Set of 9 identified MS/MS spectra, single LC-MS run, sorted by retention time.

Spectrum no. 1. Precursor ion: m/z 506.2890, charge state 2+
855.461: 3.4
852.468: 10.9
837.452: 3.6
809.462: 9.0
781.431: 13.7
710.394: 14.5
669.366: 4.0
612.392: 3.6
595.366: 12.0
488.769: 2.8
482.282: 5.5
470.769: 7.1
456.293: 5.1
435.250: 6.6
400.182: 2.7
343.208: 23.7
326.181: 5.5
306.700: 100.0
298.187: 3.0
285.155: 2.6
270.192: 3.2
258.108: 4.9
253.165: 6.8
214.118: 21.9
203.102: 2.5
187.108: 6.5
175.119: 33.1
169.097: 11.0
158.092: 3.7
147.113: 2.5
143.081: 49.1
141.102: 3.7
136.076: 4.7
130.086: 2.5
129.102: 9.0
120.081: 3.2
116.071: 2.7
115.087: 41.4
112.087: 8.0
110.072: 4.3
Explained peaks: 112.087 (immonium R-NH3), 115.087 (a2), 141.102 (internal PA-CO), 143.081 (b2), 158.092 (y1-NH3), 169.097 (internal PA), 175.119 (y1), 214.118 (b3), 258.108 (internal AAD), 270.192 (internal LR), 285.155 (b4), 298.187 (y5-NH3++), 306.700 (y5++), 326.181 (y3-NH3), 343.208 (y3), 400.182 (b5), 435.250 (y8++), 470.769 (y9++), 482.282 (y4-NH3), 595.366 (y5-NH3), 612.392 (y5), 669.366 (b7), 710.394 (y6-NH3), 781.431 (y7-NH3), 809.462 (a9), 837.452 (b9), 852.468 (y8-NH3)
Proposed peptide: AAAADLRPAR [99%]
Intensity explained: 88%
Bond coverage: 7 of 9
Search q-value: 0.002

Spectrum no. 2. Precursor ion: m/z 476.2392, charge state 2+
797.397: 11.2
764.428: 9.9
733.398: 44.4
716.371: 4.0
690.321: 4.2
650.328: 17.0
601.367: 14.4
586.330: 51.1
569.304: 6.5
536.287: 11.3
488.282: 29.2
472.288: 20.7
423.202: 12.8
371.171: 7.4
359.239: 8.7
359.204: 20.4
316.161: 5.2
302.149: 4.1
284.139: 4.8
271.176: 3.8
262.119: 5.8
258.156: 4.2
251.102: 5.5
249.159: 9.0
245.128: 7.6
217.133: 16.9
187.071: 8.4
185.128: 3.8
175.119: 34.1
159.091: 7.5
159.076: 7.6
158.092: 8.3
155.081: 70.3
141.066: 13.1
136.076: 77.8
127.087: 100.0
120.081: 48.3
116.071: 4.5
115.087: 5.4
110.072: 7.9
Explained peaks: 120.081 (immonium F), 127.087 (a2), 155.081 (b2), 158.092 (y1-NH3), 175.119 (y1), 217.133 (internal PF-CO), 245.128 (internal PF), 258.156 (y2-CH4SO), 262.119 (internal FN), 284.139 (b3-H2O), 302.149 (b3), 359.204 (y3-CH4SO), 423.202 (y3), 472.288 (y4-CH4SO), 536.287 (y4), 586.330 (y5-CH4SO), 650.328 (y5), 733.398 (y6-CH4SO), 797.397 (y6)
Proposed peptide: GPFNLTM[Oxidation]R [99%]
Intensity explained: 67%
Bond coverage: 5 of 7
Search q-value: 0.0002

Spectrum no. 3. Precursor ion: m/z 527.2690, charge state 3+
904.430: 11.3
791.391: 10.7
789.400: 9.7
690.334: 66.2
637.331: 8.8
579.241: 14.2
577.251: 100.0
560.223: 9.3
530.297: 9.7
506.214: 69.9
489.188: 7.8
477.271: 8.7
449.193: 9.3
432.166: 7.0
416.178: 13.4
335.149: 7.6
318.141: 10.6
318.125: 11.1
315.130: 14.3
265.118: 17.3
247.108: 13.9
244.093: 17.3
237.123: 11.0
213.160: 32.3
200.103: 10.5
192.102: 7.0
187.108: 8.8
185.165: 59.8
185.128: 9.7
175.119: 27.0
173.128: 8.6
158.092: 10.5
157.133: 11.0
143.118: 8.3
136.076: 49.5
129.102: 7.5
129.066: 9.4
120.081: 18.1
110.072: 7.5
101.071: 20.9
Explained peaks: 101.071 (immonium Q), 129.066 (internal AG), 136.076 (immonium Y), 157.133 (internal LA-CO), 158.092 (y1-NH3), 175.119 (y1), 185.128 (internal LA), 185.165 (a2), 200.103 (internal AQ), 213.160 (b2), 237.123 (internal YT-CO), 244.093 (internal QD), 247.108 (internal YT-H2O), 265.118 (internal YT), 315.130 (internal AQD), 318.125 (y2-NH3), 335.149 (y2), 416.178 (internal TAQD), 432.166 (y3-NH3), 449.193 (y3), 477.271 (b4), 489.188 (y4-NH3), 506.214 (y4), 530.297 (b5-H2O), 560.223 (y5-NH3), 577.251 (y5), 690.334 (y6), 789.400 (y7), 791.391 (b7), 904.430 (y8)
Proposed peptide: IVYTAQDVLAGNC[Carbamidomethyl]R [99%]
Intensity explained: 87%
Bond coverage: 10 of 13
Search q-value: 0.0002
Organism: Synechococcus elongatus

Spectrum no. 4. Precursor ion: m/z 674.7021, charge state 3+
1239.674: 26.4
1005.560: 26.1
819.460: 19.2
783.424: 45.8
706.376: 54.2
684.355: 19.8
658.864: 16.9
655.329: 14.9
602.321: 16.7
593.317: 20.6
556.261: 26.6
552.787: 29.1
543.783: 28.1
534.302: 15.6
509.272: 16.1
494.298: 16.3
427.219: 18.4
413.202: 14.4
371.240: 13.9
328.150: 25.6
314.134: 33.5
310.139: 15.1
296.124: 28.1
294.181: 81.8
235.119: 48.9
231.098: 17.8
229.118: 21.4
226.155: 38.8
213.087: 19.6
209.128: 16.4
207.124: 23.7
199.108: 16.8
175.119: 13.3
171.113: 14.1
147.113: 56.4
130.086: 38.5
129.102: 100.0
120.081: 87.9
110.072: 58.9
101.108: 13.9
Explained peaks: 101.108 (a1), 110.072 (immonium H), 120.081 (immonium F), 129.102 (y1-H2O), 130.086 (y1-NH3), 147.113 (y1), 171.113 (internal PT-CO), 199.108 (internal PT), 207.124 (internal PH-CO), 209.128 (b2-NH3), 213.087 (internal PD), 226.155 (b2), 229.118 (internal EV), 231.098 (internal TE), 235.119 (internal PH), 294.181 (y2), 296.124 (internal PDT-H2O), 310.139 (internal PTE-H2O), 314.134 (internal PDT), 328.150 (internal PTE), 413.202 (internal PDTV), 427.219 (internal PTEV), 494.298 (y4), 509.272 (b9++), 534.302 (internal PHSVL), 543.783 (b10-H2O++), 552.787 (b10++), 556.261 (internal PTEVE), 593.317 (b11-H2O++), 602.321 (b11++), 655.329 (internal PTEVEV), 658.864 (b12++), 684.355 (b6), 706.376 (y6), 783.424 (b7), 819.460 (y7), 1005.560 (y9), 1239.674 (y11)
Proposed peptide: KPTEVEVPHSVLPDTVFK [98%]
Intensity explained: 98%
Bond coverage: 10 of 17
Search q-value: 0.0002
Organism: Synechococcus elongatus

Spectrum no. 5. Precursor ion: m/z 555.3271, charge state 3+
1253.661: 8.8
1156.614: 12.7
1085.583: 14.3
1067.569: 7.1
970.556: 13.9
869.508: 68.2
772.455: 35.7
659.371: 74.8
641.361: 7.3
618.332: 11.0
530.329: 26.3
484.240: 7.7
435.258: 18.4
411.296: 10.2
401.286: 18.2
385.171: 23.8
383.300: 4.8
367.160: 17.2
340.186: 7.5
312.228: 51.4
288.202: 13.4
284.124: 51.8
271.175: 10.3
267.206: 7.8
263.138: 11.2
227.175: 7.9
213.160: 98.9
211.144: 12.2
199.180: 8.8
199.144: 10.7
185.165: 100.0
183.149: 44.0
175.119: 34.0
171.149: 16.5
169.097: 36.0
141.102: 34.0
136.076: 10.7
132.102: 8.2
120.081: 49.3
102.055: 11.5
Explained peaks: 102.055 (immonium E), 141.102 (internal PA-CO), 169.097 (internal PA), 171.149 (internal VV-CO), 175.119 (y1), 183.149 (internal PI-CO), 185.165 (a2), 199.144 (internal VV), 199.180 (internal IL-CO), 211.144 (internal PI), 213.160 (b2), 227.175 (internal IL), 271.175 (y2-NH3), 284.124 (internal PAD), 288.202 (y2), 312.228 (b3), 340.186 (internal PIE), 383.300 (a4), 385.171 (internal PADT), 401.286 (y3), 411.296 (b4), 435.258 (y7++), 530.329 (y4), 618.332 (y11-H2O++), 641.361 (y5-H2O), 659.371 (y5), 772.455 (y6), 869.508 (y7), 970.556 (y8), 1067.569 (y9-H2O), 1085.583 (y9), 1156.614 (y10), 1253.661 (y11)
Proposed peptide: VIVVPADTPIEEILR [99%]
Intensity explained: 89%
Bond coverage: 13 of 14
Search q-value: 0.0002

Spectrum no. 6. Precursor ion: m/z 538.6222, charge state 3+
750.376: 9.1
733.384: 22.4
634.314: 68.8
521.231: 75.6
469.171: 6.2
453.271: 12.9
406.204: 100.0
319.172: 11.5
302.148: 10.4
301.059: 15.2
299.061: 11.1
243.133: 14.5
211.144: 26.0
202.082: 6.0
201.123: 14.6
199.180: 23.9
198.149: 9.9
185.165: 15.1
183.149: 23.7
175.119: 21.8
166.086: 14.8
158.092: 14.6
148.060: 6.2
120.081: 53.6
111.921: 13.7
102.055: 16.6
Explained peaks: 102.055 (immonium E), 158.092 (y1-NH3), 175.119 (y1), 183.149 (internal PL-CO), 202.082 (b3), 211.144 (internal PL), 243.133 (internal LE), 302.148 (y3-NH3), 319.172 (y3), 406.204 (y4), 453.271 (internal PLLE), 521.231 (y5), 634.314 (y6), 733.384 (y7), 750.376 (b8-H2O)
Proposed peptide: GGSNPLLELVLDSGSR [90%]
Intensity explained: 70%
Bond coverage: 7 of 15
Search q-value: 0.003

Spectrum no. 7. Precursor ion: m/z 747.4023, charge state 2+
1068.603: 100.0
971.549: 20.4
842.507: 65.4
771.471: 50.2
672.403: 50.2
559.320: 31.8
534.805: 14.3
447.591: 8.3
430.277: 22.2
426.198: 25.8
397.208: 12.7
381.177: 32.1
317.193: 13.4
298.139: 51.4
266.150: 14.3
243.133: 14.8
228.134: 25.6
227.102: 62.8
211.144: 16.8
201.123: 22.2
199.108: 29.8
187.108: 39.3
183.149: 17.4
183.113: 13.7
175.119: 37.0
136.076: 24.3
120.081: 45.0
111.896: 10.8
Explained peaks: 175.119 (y1), 183.113 (internal SL-H2O), 199.108 (internal PE-CO), 201.123 (internal SL), 227.102 (internal PE), 228.134 (internal LN), 243.133 (internal LE), 298.139 (internal PEA), 317.193 (y3), 397.208 (internal PEAV), 426.198 (b4), 430.277 (y4), 534.805 (y10++), 559.320 (y5), 672.403 (y6), 771.471 (y7), 842.507 (y8), 971.549 (y9), 1068.603 (y10)
Proposed peptide: [Gln->pyro-Glu]-QSLNPEAVLEIAAR [99%]
Intensity explained: 76%
Bond coverage: 9 of 13
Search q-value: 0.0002

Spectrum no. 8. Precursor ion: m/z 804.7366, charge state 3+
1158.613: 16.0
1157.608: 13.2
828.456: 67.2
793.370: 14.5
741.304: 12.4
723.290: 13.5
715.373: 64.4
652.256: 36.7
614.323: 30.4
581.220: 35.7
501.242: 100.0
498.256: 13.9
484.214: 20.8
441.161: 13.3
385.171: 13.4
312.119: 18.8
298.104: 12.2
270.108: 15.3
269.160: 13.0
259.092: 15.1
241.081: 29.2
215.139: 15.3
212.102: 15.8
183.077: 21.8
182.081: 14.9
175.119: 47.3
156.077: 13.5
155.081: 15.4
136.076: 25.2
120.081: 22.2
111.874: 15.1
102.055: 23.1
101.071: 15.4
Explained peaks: 101.071 (immonium Q), 102.055 (immonium E), 155.081 (a2), 175.119 (y1), 183.077 (b2), 212.102 (internal PN), 215.139 (internal TL), 241.081 (internal EE-H2O), 259.092 (internal EE), 312.119 (b3), 441.161 (b4), 484.214 (y4-NH3), 501.242 (y4), 581.220 (b6-H2O), 614.323 (y5), 652.256 (b7-H2O), 715.373 (y6), 723.290 (b8-H2O), 741.304 (b8), 828.456 (y7), 1157.608 (y10), 1158.613 (y10 iso1)
Proposed peptide: [Gln->pyro-Glu]-QAEEGTAALQSSVDTLITIPNDR [90%]
Intensity explained: 79%
Bond coverage: 10 of 22
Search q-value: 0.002
Organism: Synechococcus elongatus

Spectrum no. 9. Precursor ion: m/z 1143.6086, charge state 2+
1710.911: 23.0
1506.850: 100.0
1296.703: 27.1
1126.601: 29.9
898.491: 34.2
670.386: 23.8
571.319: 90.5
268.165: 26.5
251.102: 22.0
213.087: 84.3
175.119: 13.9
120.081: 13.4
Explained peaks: 120.081 (immonium F), 175.119 (y1), 213.087 (internal PD), 251.102 (b2), 268.165 (internal PIG), 571.319 (y5), 670.386 (y6), 898.491 (y8), 1126.601 (y10), 1296.703 (y12), 1506.850 (y14)
Proposed peptide: YSPDIGFPIGILDEVVPGLER [90%]
Intensity explained: 95%
Bond coverage: 8 of 20
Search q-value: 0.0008
Organism: Synechococcus elongatus

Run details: In terms of species, the sample is from Synechococcus elongatus PCC 7942 = FACHB-805. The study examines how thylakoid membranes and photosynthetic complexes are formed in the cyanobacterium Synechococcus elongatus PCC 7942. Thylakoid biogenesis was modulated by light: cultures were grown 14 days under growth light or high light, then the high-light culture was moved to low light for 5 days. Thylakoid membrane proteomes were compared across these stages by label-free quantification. Isolated thylakoid membranes digested in-solution with trypsin (Rapigest, ammonium bicarbonate), C18 StageTip desalting; nanoLC-MS/MS on a Q Exactive in data-dependent top-10 mode; label-free quantification in Progenesis QI. Experimental condition: strain: PCC 7942; material: isolated thylakoid membranes; genotype: wild type; medium: BG11; treatment: growth light (40 µmol photons m-2 s-1); time: 14 days. Enzyme used for proteolysis: trypsin. Measurements were performed with Q Exactive as the instrument.